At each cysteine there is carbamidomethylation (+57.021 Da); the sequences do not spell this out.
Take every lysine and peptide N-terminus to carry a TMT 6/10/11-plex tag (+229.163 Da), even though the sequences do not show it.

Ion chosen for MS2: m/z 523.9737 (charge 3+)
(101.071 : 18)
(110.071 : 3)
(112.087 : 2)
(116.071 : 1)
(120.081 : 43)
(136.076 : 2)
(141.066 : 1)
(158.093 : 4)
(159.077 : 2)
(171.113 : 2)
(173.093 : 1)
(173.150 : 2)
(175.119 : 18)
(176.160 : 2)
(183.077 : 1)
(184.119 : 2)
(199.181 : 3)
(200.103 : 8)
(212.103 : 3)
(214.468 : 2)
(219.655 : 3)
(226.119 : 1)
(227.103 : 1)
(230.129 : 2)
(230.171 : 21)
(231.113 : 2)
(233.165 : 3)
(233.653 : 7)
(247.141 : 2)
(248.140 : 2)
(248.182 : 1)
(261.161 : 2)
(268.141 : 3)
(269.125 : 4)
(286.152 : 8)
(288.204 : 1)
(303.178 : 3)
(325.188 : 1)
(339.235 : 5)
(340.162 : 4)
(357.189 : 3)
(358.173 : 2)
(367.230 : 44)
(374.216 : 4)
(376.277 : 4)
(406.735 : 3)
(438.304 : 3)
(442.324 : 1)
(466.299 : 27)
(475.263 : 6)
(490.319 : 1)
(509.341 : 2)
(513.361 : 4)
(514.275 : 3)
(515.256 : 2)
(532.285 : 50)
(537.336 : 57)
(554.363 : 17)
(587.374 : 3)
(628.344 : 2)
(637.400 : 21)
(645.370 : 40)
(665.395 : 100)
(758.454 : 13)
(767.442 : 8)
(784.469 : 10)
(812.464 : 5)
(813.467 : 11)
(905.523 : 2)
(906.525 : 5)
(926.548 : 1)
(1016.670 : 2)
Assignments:
175.119 → y1 +R
303.178 → y2 +Q
374.216 → y3 +A
475.263 → y4 +T
532.285 → y5 +G
645.370 → y6 +I
758.454 → y7 +L
905.523 → y8 +F
367.230 → b1 +H
184.119 → b1++
466.299 → b2 +V
233.653 → b2++
537.336 → b3 +A
665.395 → b4 +Q
812.464 → b5 +F
406.735 → b5++
158.093 → y1-NH3
286.152 → y2-NH3
357.189 → y3-NH3
514.275 → y5-H2O
515.256 → y5-NH3
628.344 → y6-NH3
339.235 → a1
438.304 → a2
509.341 → a3
637.400 → a4
784.469 → a5
141.066 → int(GT-H2O)
159.077 → int(GT)
171.113 → int(VA)
173.093 → int(TA)
200.103 → int(AQ)
233.165 → int(FL-CO)
261.161 → int(FL)
358.173 → int(GTAQ)
101.071 → imm. Q
110.071 → imm. H
112.087 → imm. R-NH3
120.081 → imm. F
230.171 → whole tag
Proposed sequence: HVAQFLIGTAQR
Match confidence: 99%
Alternatives: nothing close
Monoisotopic mass: 1568.8990 Da
Intensity explained: 85%
Cleavages seen: 11 of 11
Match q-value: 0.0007
Species: Homo sapiens
Stretches of unproven order: none

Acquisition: Source species: Homo sapiens. Sample details: strain: iPSC line with NKX2-1 GFP and SFTPC tdTomato reporters; material: iPSC-derived alveolar epithelial type 2 cells; genotype: doxycycline-inducible KRAS G12D in AAVS1; extract: whole proteome; tmt mix: doxycycline vs vehicle. Proteins were proteolysed with trypsin. The instrument was Q Exactive HF-X. Where isotope peaks gave a fragment's charge, it was converted to its singly charged m/z.